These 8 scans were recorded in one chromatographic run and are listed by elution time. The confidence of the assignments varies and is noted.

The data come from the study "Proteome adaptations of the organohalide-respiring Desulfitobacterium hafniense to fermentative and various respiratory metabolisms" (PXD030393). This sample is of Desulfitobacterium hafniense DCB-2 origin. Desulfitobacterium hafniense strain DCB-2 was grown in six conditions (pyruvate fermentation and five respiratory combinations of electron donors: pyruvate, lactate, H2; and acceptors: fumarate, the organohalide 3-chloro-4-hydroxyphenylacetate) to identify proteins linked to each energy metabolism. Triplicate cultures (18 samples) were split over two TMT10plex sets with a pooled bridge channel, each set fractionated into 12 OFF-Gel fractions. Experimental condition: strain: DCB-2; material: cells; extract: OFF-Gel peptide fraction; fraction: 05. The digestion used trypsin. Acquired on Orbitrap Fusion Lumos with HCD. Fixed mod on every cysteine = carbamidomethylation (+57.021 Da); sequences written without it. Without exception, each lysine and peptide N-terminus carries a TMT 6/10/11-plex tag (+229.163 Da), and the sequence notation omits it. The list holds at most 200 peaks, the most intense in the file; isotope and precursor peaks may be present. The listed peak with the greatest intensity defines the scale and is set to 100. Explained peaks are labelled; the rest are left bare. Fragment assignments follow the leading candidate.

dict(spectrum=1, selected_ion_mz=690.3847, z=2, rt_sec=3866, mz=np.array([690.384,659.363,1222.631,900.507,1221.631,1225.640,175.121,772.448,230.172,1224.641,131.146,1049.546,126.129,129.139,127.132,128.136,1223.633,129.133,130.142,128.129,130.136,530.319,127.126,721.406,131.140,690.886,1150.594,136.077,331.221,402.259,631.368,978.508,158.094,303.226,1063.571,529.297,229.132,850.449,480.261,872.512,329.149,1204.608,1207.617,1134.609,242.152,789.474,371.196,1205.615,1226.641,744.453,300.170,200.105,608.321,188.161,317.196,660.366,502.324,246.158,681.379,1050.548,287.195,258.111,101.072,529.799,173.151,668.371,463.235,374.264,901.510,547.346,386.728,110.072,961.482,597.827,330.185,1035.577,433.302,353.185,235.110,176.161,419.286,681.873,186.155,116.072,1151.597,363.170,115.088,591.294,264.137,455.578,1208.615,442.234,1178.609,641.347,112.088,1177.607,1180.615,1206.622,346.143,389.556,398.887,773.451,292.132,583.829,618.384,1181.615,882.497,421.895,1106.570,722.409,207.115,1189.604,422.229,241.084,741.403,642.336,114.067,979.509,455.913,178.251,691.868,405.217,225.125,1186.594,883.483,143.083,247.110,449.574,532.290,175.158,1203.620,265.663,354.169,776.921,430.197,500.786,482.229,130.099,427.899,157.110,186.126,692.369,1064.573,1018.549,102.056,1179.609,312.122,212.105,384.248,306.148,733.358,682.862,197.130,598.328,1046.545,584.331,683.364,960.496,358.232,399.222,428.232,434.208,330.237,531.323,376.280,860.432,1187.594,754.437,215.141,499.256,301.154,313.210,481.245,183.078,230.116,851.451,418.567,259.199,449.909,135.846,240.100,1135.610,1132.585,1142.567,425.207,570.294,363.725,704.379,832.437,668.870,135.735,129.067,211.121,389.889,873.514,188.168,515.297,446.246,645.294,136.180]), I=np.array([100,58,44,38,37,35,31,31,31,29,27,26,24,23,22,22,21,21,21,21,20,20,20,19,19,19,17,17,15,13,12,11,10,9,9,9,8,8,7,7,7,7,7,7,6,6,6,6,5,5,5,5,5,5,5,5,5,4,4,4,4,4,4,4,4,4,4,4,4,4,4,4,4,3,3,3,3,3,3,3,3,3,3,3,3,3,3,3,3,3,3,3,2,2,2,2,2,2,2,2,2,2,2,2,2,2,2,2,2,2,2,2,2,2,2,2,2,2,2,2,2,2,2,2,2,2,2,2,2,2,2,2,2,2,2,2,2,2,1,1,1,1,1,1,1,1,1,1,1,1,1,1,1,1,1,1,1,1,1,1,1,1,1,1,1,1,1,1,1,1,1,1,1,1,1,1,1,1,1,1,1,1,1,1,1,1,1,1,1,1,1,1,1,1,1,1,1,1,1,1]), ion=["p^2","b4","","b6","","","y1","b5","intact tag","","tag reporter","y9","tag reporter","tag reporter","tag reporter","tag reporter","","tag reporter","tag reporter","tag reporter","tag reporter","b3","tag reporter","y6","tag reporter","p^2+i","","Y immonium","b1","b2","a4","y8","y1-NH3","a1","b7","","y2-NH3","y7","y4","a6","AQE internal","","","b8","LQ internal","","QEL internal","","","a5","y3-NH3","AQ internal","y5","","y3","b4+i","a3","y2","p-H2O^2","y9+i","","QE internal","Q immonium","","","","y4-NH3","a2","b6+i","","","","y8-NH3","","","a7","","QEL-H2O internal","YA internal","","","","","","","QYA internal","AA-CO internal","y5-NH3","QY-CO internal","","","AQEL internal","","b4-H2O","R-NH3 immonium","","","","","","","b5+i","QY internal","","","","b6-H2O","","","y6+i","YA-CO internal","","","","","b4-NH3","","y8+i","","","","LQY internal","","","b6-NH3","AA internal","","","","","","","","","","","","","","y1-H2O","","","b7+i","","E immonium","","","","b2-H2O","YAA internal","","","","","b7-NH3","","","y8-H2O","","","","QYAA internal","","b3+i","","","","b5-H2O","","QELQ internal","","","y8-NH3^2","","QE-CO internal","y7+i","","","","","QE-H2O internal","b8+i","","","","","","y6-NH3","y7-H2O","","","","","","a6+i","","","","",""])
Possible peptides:
- TAQELQYAAR (almost certain, 99%)
Chemical formula: C57[13C]4H99N16[15N]O19; Protein: Methyl-accepting chemotaxis sensory transducer (Dhaf_4362, B8FVG5)

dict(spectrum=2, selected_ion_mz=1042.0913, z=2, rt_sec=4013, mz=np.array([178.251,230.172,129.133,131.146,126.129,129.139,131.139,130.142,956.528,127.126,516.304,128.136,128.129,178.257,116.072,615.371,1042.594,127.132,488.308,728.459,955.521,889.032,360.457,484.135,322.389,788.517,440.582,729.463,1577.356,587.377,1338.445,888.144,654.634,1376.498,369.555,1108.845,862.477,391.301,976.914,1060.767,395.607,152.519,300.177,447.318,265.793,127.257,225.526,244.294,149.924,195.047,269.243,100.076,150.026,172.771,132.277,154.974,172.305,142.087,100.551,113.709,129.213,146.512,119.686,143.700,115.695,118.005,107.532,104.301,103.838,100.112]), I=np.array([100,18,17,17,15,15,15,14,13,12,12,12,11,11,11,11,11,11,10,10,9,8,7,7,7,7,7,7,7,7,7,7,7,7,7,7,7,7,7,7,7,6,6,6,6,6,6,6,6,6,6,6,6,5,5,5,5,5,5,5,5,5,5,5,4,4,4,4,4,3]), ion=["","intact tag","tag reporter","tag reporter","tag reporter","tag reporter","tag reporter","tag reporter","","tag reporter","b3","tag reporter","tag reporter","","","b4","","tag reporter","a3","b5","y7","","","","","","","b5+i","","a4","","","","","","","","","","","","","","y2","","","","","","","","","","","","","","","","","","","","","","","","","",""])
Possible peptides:
- QGTVIITADHGNAEAK (highly likely, 90%)
Chemical formula: C84[13C]8H153N23[15N]2O29; Protein: 2,3-bisphosphoglycerate-independent phosphoglycerate mutase (gpmI, B8FXW0)

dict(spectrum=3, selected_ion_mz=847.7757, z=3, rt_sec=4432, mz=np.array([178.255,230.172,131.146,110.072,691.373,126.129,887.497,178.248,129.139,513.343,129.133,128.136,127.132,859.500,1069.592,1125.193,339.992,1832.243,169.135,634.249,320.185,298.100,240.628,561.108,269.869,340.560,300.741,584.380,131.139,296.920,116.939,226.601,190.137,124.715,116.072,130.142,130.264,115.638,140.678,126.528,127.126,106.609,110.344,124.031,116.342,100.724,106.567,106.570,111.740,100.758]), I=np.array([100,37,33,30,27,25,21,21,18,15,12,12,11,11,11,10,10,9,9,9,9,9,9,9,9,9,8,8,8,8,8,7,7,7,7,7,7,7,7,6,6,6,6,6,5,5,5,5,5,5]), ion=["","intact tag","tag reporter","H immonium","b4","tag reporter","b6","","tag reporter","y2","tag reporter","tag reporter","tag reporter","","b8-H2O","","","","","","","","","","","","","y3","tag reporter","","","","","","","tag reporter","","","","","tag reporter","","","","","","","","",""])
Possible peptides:
- LTSCPVISHCEDESLAHK (about even, 60%)

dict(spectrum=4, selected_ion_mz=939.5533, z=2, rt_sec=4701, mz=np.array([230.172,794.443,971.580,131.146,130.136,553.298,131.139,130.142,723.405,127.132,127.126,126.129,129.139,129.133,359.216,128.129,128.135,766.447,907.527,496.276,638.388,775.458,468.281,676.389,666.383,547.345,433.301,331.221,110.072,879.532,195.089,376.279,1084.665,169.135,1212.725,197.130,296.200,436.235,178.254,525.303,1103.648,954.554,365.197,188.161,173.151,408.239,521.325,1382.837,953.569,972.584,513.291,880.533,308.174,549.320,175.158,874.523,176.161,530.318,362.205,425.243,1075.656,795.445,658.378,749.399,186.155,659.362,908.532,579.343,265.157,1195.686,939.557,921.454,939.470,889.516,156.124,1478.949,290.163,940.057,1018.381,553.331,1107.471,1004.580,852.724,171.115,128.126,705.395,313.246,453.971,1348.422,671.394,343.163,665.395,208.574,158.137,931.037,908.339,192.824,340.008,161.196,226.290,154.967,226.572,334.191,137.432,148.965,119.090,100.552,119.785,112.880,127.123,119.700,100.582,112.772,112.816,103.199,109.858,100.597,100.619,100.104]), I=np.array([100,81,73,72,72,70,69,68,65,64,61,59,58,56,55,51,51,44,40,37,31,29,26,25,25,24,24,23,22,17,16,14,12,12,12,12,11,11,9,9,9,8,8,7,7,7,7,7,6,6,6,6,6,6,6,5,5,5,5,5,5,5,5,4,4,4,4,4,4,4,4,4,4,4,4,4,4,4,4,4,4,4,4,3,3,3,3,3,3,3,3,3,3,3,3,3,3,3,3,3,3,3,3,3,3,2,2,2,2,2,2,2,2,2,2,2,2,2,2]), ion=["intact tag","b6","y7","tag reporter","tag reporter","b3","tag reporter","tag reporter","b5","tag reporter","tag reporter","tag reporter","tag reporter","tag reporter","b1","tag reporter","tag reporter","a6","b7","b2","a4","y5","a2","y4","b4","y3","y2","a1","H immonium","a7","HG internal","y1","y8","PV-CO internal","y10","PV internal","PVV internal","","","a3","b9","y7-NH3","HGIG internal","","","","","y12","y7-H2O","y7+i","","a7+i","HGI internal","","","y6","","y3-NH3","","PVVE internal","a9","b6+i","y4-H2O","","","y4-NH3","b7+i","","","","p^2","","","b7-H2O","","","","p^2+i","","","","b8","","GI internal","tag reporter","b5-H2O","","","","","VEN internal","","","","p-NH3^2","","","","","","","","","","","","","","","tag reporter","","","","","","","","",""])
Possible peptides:
- EHGIGALPVVENGK (almost certain, 99%)
Chemical formula: C78[13C]8H142N20[15N]2O24; Protein: CBS domain containing protein (Dhaf_4941, B8G0J8)

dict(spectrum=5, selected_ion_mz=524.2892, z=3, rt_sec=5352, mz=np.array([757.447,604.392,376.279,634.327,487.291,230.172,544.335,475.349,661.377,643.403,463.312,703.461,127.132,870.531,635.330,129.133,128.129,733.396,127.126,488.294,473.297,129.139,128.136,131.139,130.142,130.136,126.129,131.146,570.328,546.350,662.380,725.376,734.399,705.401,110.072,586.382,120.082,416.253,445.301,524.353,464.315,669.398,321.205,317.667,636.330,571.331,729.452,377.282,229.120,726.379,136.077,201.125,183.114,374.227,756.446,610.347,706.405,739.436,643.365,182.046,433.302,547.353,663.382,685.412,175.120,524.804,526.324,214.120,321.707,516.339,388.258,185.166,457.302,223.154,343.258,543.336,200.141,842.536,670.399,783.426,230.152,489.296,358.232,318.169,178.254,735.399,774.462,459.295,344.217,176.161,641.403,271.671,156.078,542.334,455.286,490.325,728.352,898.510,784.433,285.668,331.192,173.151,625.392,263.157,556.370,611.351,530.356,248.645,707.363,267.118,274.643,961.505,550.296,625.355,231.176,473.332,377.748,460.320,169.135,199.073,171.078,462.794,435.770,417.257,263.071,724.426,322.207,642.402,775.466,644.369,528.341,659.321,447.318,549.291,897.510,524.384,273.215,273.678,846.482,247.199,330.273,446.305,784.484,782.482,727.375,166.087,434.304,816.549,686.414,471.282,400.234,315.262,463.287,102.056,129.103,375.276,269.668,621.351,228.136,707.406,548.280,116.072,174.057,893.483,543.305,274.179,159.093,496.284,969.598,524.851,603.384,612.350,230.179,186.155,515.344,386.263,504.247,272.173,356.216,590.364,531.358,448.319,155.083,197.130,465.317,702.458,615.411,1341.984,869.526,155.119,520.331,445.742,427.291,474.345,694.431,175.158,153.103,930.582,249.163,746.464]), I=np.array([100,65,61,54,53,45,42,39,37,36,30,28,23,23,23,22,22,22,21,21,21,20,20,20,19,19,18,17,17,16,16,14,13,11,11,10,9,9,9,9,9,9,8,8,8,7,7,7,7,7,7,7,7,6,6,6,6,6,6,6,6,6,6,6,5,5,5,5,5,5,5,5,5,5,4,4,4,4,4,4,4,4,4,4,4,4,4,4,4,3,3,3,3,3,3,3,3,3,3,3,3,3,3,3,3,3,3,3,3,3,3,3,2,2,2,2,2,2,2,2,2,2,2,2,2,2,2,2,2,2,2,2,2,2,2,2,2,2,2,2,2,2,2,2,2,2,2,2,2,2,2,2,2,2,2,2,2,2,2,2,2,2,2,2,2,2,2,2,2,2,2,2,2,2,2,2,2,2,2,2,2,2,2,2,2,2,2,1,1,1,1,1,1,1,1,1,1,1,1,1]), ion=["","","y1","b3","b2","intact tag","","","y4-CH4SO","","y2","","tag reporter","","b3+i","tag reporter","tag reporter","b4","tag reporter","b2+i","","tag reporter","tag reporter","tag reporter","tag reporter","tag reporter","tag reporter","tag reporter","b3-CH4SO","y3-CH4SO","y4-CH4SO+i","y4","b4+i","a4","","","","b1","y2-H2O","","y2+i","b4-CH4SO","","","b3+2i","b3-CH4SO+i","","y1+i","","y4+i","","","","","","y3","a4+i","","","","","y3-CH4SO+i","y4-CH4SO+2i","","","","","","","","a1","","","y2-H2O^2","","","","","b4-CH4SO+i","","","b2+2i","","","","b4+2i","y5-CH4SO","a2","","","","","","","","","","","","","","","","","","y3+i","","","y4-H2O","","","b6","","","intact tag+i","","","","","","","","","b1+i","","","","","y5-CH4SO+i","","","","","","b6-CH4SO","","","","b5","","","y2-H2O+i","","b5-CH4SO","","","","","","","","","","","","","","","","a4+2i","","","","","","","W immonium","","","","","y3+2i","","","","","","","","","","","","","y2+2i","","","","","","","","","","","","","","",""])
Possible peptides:
- WAM[Oxidation]VIDM[Oxidation]SK (almost certain, 99%)
Chemical formula: C64[13C]8H117N13[15N]2O19S2; Protein: 4Fe-4S ferredoxin iron-sulfur binding domain protein (Dhaf_0259, B8G0Q8)

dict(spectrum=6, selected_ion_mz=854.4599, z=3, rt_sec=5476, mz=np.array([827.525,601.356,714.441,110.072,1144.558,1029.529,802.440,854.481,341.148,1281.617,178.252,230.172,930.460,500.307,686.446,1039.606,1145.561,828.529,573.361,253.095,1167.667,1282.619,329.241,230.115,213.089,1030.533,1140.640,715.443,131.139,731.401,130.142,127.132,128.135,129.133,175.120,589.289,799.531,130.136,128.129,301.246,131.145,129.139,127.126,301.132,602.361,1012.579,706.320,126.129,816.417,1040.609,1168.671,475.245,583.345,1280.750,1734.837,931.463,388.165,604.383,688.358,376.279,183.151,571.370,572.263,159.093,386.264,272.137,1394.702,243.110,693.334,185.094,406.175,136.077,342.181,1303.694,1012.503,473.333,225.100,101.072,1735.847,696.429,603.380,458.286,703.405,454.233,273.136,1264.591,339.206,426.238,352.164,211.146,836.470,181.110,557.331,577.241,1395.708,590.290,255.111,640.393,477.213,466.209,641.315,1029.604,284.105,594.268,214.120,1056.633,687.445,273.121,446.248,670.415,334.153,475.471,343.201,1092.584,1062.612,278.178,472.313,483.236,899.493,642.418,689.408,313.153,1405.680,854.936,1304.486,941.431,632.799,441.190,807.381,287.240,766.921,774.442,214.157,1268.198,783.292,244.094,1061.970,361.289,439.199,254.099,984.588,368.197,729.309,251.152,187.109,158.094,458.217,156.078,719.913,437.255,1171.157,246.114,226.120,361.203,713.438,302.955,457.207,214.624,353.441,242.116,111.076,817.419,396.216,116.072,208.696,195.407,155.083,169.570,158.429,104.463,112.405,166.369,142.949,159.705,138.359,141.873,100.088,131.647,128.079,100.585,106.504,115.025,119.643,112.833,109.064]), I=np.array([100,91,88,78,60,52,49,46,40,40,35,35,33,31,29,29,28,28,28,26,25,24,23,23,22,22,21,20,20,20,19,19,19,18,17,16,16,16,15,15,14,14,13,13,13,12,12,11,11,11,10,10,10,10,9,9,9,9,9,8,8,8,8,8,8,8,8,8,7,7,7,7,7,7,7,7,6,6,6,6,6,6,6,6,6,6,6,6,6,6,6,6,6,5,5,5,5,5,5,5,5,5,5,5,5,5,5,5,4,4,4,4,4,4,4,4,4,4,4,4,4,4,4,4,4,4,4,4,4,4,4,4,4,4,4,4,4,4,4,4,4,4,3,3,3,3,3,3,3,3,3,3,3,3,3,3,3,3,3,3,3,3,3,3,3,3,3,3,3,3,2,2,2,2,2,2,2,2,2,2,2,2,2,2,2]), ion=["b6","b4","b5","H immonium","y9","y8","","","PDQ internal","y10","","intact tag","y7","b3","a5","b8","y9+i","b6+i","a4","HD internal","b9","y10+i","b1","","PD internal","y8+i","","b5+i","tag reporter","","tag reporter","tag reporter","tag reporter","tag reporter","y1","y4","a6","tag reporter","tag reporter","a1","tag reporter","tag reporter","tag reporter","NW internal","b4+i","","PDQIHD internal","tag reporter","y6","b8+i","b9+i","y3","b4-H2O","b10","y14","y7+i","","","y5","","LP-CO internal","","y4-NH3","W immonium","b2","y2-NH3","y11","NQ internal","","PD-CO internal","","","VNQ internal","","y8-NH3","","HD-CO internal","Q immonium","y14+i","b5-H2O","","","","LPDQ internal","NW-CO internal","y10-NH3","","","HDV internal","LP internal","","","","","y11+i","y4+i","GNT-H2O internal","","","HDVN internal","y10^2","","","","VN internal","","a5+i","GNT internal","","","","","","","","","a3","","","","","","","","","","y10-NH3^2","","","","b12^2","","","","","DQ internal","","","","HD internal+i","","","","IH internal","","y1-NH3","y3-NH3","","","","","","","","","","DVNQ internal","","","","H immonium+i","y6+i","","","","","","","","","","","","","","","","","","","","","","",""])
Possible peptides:
- VGNTLLPDQIHDVNQVNWNR (almost certain, 99%)
Chemical formula: C109[13C]4H178N33[15N]O34; Protein: Glutamate racemase (murI, B8FVK7)

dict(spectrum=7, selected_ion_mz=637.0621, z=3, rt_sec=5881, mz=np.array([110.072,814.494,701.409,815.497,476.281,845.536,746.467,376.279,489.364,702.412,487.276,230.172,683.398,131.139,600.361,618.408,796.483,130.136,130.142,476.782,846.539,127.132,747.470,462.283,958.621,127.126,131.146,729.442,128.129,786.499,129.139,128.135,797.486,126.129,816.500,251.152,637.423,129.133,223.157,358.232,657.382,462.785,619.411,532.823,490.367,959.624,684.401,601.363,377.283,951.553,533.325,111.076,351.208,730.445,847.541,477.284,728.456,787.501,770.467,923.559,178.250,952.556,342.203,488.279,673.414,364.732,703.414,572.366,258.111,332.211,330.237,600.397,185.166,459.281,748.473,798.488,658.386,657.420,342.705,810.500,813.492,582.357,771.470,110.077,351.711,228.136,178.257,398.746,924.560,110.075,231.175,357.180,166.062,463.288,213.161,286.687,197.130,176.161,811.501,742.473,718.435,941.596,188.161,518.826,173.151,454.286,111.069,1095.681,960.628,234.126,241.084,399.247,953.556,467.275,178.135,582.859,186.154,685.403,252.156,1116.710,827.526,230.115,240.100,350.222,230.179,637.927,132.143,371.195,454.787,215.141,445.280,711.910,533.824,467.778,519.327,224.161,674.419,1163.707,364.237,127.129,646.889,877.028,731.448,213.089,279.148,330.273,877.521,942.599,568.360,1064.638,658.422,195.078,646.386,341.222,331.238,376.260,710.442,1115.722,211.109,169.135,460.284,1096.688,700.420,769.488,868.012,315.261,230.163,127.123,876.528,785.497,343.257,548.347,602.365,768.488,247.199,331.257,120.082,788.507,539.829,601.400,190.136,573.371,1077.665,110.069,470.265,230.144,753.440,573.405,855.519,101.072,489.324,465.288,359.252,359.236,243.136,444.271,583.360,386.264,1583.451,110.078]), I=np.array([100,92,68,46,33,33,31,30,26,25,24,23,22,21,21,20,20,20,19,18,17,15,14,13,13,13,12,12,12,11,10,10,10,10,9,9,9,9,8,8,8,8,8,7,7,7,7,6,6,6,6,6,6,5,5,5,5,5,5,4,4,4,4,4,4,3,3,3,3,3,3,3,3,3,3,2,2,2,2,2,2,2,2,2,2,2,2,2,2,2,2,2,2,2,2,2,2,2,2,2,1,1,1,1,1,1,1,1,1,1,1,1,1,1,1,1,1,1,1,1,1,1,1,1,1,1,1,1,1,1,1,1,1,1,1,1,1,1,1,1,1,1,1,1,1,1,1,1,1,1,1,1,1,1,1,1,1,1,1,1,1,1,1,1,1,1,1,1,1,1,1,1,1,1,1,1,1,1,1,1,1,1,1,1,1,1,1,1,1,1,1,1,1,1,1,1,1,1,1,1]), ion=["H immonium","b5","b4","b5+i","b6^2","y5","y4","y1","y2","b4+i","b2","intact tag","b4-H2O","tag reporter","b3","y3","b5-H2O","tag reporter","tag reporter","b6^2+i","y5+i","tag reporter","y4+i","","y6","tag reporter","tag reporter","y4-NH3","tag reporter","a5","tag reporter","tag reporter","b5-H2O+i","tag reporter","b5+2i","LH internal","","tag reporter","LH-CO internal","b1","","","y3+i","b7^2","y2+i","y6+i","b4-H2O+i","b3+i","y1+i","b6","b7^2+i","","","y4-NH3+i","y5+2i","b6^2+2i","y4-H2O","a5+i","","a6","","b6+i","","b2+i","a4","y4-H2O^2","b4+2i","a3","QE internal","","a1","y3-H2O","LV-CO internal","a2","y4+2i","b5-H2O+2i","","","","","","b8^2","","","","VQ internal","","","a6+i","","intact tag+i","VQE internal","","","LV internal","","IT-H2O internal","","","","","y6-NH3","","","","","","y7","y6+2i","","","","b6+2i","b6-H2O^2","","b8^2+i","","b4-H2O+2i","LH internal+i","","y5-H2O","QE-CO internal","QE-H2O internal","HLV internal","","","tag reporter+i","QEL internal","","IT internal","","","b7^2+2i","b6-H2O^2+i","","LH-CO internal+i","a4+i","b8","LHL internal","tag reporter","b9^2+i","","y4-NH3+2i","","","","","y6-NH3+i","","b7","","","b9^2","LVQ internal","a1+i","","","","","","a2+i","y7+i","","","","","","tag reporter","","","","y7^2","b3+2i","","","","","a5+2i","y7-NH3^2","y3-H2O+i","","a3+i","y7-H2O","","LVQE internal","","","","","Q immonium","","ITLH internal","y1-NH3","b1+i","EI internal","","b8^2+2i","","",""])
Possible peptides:
- QEITLHLVQELK (almost certain, 99%)
Chemical formula: C81[13C]8H151N19[15N]2O24; Protein: L-seryl-tRNA(Sec) selenium transferase (selA, B8FUK2)

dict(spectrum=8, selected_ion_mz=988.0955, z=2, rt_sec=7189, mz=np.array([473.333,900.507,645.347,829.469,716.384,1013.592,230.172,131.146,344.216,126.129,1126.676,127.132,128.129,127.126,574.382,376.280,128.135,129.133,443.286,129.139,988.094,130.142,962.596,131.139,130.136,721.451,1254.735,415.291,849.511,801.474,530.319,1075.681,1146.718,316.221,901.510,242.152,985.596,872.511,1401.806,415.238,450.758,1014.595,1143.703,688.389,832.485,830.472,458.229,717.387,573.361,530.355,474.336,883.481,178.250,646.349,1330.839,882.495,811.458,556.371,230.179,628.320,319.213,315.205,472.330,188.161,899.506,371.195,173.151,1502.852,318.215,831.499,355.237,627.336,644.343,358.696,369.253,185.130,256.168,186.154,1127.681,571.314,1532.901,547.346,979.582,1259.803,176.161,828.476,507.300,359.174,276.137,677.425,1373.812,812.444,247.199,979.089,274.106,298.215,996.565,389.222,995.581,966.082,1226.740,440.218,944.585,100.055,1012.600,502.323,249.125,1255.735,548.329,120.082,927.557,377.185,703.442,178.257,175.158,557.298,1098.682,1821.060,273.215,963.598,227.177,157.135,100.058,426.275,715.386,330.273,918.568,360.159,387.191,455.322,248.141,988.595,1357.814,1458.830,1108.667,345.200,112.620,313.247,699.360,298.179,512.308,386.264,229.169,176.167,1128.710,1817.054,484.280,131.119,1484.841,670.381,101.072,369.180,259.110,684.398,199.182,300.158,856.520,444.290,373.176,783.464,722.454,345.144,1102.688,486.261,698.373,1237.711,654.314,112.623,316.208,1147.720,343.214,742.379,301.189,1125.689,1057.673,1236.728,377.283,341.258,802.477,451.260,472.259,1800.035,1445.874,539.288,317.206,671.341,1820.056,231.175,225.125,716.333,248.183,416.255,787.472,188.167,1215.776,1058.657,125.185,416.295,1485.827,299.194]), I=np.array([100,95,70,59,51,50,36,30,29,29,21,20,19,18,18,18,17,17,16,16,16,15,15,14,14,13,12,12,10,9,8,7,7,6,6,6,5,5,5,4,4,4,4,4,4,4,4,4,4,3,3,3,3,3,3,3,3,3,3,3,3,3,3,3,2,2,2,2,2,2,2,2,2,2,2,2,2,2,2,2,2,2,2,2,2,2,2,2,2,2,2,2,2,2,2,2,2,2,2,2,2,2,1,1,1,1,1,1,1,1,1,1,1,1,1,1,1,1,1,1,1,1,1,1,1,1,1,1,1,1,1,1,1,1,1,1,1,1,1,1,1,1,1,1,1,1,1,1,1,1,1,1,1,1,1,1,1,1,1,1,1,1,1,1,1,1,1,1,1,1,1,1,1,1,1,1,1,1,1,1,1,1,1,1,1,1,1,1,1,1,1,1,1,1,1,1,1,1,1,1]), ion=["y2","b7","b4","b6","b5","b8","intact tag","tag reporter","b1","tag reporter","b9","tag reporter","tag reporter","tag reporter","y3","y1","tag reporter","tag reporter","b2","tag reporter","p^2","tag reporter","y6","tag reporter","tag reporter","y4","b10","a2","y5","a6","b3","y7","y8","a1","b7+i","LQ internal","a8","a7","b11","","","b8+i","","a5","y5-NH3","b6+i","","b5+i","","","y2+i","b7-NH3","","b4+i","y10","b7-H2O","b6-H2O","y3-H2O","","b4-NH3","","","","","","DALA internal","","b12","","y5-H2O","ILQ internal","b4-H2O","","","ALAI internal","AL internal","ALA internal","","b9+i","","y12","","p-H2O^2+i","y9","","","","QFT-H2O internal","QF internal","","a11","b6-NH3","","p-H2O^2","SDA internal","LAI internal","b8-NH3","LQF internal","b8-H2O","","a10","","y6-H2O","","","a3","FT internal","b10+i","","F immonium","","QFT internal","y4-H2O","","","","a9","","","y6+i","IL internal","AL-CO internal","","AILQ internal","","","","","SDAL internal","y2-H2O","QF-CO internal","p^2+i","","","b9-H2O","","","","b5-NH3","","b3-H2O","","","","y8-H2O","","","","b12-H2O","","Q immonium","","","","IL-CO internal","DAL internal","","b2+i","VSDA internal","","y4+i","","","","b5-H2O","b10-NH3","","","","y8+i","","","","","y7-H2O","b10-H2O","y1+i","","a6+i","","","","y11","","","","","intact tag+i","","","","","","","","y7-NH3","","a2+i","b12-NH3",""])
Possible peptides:
- NVSDALAILQFTPK (almost certain, 99%)
Chemical formula: C85[13C]8H153N19[15N]2O25; Protein: Large ribosomal subunit protein uL22 (rplV, B8G1X1)